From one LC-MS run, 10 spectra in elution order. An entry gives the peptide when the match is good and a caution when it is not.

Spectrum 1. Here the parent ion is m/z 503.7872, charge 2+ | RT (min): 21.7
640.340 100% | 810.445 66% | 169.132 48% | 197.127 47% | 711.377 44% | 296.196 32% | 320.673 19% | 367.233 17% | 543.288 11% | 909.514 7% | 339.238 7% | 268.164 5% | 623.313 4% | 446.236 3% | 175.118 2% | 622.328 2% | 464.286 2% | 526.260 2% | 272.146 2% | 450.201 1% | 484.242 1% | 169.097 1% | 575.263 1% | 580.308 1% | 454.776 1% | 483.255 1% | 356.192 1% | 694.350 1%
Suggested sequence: PVVAPPPSSR
Confidence: confident
Also possible: n/a
Peak annotations: int. AP (169.097) | a2 (169.132) | y1 (175.118) | b2 (197.127) | int. VAP (268.164) | y5 2+ (272.146) | b3 (296.196) | y6 2+ (320.673) | a4 (339.238) | y7 2+ (356.192) | b4 (367.233) | y4 (446.236) | b5 (464.286) | y5-NH3 (526.260) | y5 (543.288) | y6-H2O (622.328) | y6-NH3 (623.313) | y6 (640.340) | y7-NH3 (694.350) | y7 (711.377) | y8 (810.445) | y9 (909.514)

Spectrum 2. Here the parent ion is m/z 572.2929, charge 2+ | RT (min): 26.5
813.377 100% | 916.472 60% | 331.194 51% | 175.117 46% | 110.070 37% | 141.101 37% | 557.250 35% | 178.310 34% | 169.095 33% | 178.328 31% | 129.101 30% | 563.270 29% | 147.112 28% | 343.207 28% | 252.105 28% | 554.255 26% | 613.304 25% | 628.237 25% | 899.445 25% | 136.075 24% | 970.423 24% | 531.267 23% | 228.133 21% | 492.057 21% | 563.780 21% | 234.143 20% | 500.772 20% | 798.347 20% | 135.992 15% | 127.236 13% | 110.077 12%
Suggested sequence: PRFPDAEPSK
Confidence: leaning
Also possible: n/a
Peak annotations: y1-H2O (129.101) | y1 (147.112) | y2 (234.143) | y3 (331.194) | y5 (531.267) | precursor-NH3 2+ (563.780) | b5 (613.304) | b7 (813.377)

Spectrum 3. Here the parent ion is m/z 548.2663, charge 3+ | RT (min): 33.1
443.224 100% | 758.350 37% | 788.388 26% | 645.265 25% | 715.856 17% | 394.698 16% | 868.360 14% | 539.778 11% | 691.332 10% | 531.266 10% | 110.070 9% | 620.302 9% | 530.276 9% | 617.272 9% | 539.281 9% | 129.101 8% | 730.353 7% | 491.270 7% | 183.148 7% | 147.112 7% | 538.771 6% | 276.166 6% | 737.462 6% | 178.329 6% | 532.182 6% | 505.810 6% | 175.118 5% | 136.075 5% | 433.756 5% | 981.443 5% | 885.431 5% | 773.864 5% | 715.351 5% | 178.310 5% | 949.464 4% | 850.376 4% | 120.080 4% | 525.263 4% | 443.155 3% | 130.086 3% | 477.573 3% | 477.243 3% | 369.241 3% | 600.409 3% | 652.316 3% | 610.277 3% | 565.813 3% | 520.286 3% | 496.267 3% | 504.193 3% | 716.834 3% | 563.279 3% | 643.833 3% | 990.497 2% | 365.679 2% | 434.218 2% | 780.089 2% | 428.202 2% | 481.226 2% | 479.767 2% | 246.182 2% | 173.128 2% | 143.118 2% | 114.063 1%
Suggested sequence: KDC[Trioxidation]HLIPPAGSAETR
Confidence: fairly confident
Also possible: n/a
Peak annotations: Imm-H (110.070) | y1 (175.118) | y2 (276.166) | y8 2+ (394.698) | b7 2+ (428.202) | y9-H2O 2+ (434.218) | y9 2+ (443.224) | b4 (532.182) | y5 (563.279) | a5 (617.272) | y6 (620.302) | b5 (645.265) | y7 (691.332) | a6 (730.353) | b6 (758.350) | y8 (788.388)

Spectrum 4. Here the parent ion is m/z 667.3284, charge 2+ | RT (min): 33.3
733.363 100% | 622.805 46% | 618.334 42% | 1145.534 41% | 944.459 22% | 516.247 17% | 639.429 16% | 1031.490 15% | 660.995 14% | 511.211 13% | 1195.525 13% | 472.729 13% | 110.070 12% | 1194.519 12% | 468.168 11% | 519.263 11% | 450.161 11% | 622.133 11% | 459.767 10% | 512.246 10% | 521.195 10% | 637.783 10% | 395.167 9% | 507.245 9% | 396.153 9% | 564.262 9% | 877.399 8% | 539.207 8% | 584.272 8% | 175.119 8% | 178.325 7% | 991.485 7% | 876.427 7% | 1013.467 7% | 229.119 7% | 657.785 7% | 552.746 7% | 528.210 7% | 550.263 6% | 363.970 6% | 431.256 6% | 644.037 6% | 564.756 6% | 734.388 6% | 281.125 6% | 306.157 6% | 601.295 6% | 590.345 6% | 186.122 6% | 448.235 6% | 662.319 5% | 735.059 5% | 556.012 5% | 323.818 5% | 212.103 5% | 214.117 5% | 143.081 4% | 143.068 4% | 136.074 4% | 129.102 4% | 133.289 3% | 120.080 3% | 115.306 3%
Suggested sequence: RGYAAVDPNSNVA
Confidence: confident
Also possible: n/a
Cleavage: one end was not made by the enzyme
Peak annotations: Imm-Y (136.074) | int. AA (143.081) | int. NV-CO (186.122) | int. PN (212.103) | int. NV (214.117) | b4 (448.235) | b9 2+ (472.729) | b10-H2O 2+ (507.245) | int. PNSNV (512.246) | b10 2+ (516.247) | b5 (519.263) | b11-H2O 2+ (564.262) | b11-NH3 2+ (564.756) | y6-NH3 (584.272) | a6 (590.345) | y6 (601.295) | b6 (618.334) | b12 2+ (622.805) | b7 (733.363) | b9 (944.459) | b10 (1031.490) | b11 (1145.534)

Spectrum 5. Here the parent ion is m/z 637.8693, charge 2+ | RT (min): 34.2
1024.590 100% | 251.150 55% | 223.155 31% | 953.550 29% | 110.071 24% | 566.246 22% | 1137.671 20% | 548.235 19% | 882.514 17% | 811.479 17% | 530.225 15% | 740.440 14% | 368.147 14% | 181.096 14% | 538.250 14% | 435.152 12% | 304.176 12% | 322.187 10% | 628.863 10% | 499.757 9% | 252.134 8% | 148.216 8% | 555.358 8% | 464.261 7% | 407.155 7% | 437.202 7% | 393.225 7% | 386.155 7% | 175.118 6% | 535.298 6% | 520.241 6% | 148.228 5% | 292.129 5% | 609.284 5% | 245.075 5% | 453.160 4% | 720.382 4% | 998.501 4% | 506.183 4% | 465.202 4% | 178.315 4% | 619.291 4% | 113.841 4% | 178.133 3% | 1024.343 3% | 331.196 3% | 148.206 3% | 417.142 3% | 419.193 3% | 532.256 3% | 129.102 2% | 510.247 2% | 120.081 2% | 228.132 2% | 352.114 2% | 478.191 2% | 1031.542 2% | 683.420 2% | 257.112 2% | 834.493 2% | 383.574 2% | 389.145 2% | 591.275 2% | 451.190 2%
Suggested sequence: HLAAAAGQPALVR
Confidence: confident
Also possible: n/a
Cleavage: one end was not made by the enzyme
Peak annotations: Imm-H (110.071) | y1 (175.118) | a2 (223.155) | b2 (251.150) | b3-H2O (304.176) | b3 (322.187) | b4 (393.225) | b5 (464.261) | b6 (535.298) | y5 (555.358) | precursor-H2O 2+ (628.863) | y6 (683.420) | b8 (720.382) | y7 (740.440) | y8 (811.479) | y9 (882.514) | y10 (953.550) | y11 (1024.590) | y12 (1137.671)

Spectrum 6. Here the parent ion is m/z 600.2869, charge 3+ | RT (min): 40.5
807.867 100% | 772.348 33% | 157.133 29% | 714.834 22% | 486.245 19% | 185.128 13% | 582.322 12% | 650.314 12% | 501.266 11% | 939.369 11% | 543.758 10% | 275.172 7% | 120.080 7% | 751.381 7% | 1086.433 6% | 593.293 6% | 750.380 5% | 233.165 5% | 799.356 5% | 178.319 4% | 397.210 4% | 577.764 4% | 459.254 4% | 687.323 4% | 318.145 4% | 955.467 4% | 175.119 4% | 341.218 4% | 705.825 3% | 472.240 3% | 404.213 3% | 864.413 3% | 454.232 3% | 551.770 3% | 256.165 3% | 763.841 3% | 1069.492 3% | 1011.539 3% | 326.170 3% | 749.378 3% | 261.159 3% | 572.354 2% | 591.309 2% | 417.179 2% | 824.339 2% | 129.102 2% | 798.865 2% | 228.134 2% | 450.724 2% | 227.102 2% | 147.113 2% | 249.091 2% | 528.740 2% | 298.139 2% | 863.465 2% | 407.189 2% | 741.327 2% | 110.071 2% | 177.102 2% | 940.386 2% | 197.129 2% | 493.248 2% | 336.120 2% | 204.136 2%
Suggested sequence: ALADENVDAGRPD[Dehydrated]GFNR
Confidence: fairly confident
Also possible: n/a
Peak annotations: Imm-F (120.080) | a2 (157.133) | y1 (175.119) | b2 (185.128) | b3 (256.165) | y8 2+ (450.724) | y9 2+ (486.245) | y4 (493.248) | y10 2+ (543.758) | y11 2+ (593.293) | y12 2+ (650.314) | y6 (687.323) | y13-H2O 2+ (705.825) | y13 2+ (714.834) | y14-NH3 2+ (763.841) | y14 2+ (772.348) | y15-H2O 2+ (798.865) | y15-NH3 2+ (799.356) | y15 2+ (807.867) | y16 2+ (864.413) | y10-NH3 (1069.492)

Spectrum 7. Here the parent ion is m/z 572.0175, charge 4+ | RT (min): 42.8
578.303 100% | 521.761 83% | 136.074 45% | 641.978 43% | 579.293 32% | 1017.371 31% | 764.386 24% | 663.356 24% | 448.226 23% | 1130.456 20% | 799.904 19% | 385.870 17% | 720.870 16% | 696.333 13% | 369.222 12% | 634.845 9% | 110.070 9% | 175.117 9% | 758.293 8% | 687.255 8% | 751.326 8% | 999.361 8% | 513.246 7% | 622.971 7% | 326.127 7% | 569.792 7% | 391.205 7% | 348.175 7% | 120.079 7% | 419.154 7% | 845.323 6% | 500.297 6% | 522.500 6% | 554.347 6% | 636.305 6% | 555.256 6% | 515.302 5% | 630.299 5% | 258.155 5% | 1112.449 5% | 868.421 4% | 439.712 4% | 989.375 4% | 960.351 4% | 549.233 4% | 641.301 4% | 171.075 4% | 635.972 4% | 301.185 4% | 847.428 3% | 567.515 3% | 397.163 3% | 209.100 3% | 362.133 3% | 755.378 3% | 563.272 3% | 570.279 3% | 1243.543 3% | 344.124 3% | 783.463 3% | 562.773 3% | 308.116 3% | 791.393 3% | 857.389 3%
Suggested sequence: ESYGMHASN[Ammonia-loss]GILFNHESPRR
Confidence: leaning
Also possible: n/a
Peak annotations: Imm-H (110.070) | Imm-F (120.079) | Imm-Y (136.074) | y1 (175.117) | int. HA (209.100) | y4 2+ (258.155) | int. GMH (326.127) | y8 3+ (348.175) | b3-H2O (362.133) | y9 3+ (385.870) | y6 2+ (391.205) | int. GMHA (397.163) | b4-H2O (419.154) | y7-NH3 2+ (439.712) | y7 2+ (448.226) | y8-NH3 2+ (513.246) | y4 (515.302) | y8 2+ (521.761) | precursor-H2O 4+ (567.515) | y9-NH3 2+ (569.792) | y9 2+ (578.303) | y10 2+ (634.845) | y17 3+ (635.972) | y17 3+ M+1 (636.305) | y11 2+ (663.356) | b6-H2O (687.255) | y13 2+ (755.378) | b7-H2O (758.293) | y6-NH3 (764.386) | b8-H2O (845.323) | b9 (960.351) | a10 (989.375) | b10-H2O (999.361) | b10 (1017.371) | b11-H2O (1112.449) | b11 (1130.456) | b12 (1243.543)

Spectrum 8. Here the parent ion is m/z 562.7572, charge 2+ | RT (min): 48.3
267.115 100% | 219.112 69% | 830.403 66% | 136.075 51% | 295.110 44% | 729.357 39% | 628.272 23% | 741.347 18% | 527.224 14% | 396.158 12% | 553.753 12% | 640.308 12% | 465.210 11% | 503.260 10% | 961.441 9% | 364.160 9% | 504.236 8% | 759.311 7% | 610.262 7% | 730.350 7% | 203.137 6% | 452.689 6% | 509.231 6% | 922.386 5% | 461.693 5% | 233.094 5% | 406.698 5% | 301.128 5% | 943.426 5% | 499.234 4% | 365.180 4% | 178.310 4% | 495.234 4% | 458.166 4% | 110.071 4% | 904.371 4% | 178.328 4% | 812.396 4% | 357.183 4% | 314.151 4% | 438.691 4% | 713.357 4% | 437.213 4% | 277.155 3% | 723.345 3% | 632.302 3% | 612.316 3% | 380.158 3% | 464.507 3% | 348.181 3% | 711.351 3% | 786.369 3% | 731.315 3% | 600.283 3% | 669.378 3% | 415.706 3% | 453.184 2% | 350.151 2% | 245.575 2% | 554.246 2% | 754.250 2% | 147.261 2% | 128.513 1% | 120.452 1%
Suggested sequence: YMTPEHYLA
Confidence: confident
Also possible: n/a
Cleavage: one end was not made by the enzyme
Peak annotations: Imm-H (110.071) | Imm-Y (136.075) | y2 (203.137) | int. MT (233.094) | a2 (267.115) | int. YL (277.155) | b2 (295.110) | int. HY (301.128) | int. PEH (364.160) | y6 2+ (365.180) | b6 2+ (380.158) | b3 (396.158) | y7-H2O 2+ (406.698) | y7 2+ (415.706) | b7-H2O 2+ (452.689) | b7 2+ (461.693) | int. TPEH (465.210) | y4 (503.260) | b8-H2O 2+ (509.231) | int. PEHY (527.224) | precursor-H2O 2+ (553.753) | precursor-NH3 2+ (554.246) | y5 (632.302) | int. PEHYL (640.308) | y6-H2O (711.351) | y6 (729.357) | a6 (731.315) | b6 (759.311) | y7-H2O (812.396) | y7 (830.403) | b7-H2O (904.371) | y8-H2O (943.426) | y8 (961.441)

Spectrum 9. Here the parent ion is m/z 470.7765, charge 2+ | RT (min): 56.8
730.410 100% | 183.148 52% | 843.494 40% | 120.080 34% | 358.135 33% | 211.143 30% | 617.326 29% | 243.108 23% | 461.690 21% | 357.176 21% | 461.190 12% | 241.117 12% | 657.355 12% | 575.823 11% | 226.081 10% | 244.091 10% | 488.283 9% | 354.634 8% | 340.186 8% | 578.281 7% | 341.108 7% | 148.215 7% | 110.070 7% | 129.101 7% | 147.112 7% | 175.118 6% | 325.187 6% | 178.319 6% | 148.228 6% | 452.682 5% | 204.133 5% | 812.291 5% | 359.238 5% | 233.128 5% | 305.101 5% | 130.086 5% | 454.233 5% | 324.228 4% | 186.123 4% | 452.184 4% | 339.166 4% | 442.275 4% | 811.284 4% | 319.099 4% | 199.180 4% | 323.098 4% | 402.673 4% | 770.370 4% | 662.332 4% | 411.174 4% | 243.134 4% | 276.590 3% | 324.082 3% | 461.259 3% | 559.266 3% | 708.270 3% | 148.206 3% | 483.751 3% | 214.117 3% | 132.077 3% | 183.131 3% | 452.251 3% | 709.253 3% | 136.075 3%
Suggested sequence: PLLEELAR
Confidence: confident
Also possible: n/a
Peak annotations: y1 (175.118) | a2 (183.148) | b2 (211.143) | int. LE (243.134) | b3 (324.228) | y3 (359.238) | y4 (488.283) | y5 (617.326) | y6 (730.410) | y7 (843.494)

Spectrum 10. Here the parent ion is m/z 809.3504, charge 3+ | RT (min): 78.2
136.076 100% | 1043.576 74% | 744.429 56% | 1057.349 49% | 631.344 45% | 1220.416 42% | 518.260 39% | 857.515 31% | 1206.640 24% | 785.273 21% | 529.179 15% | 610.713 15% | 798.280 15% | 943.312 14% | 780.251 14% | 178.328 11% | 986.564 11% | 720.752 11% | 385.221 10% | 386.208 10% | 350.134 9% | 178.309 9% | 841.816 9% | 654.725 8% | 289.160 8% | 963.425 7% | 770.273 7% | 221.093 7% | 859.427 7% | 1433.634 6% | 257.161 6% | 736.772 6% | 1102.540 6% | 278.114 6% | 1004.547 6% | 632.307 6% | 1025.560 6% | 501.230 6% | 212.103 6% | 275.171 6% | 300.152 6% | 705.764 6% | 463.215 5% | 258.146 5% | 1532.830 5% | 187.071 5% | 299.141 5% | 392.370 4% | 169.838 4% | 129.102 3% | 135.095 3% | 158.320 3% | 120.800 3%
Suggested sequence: NPESAEVYNYYGELLLDQQK + an iron(III) ion in place of three protons (+52.911 Da) (site open)
Confidence: fairly confident
Also possible: n/a
Peak annotations: y1-H2O (129.102) | Imm-Y (136.076) | int. GE (187.071) | b2 (212.103) | int. YG (221.093) | y2-H2O (257.161) | y2-NH3 (258.146) | y2 (275.171) | int. YN (278.114) | int. YGE (350.134) | y3-H2O (385.221) | y3-NH3 (386.208) | y4-NH3 (501.230) | y4 (518.260) | y5 (631.344) | y6 (744.429) | b7 (780.251) | y7 (857.515) | b8 (943.312) | y8 (986.564) | y9-H2O (1025.560) | y9 (1043.576) | b9 (1057.349) | y10 (1206.640) | b10 (1220.416)

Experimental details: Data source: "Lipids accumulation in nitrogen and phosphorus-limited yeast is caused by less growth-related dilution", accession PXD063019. Species listed for the study: Yarrowia lipolytica and Rhodotorula toruloides. Recorded for this sample: strain: IFO0880; material: cells; method: label-free data-dependent acquisition, Orbitrap Fusion Lumos. Proteolysis: trypsin. Acquired with HCD fragmentation.